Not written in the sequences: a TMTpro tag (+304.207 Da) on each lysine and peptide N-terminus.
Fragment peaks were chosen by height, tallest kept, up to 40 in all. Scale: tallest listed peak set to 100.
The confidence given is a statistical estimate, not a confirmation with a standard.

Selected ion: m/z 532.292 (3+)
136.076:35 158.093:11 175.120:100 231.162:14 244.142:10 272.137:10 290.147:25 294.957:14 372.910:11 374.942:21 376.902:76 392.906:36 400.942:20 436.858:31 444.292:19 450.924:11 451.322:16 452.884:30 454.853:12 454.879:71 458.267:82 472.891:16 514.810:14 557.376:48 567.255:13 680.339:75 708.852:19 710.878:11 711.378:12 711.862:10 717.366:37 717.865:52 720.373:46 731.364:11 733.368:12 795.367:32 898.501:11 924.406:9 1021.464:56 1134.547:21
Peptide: RLPEDLYNDR [99%]
PTMs: only the fixed ones | Molecular formula: C63[13C]7H112N18[15N]2O22 | Monoisotopic mass: 1593.8436 Da | Intensity explained: 50% | Bond coverage: 8 of 9 | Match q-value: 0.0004 | Protein's organism: Mus musculus | Neutral mass: 1593.854 Da | Order not fixed by the main ion series: Y7-N8
Ion assignments:
immonium Y	136.076
y1-NH3	158.093
y1	175.120
b1^2	231.162
y2-H2O	272.137
y2	290.147
b5^2	458.267
b6^2	514.810
b2-NH3	557.376
y4	567.255
y5	680.339
b9^2	710.878
b9^2 13C	711.378
y6	795.367
b5-NH3	898.501
y7	924.406
y8	1021.464
y9	1134.547

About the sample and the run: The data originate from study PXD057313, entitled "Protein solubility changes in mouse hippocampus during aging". Taxon: Mus musculus. Proteolytic enzyme: trypsin. For these measurements the instrument was Orbitrap Exploris 480 and fragmentation was done by HCD.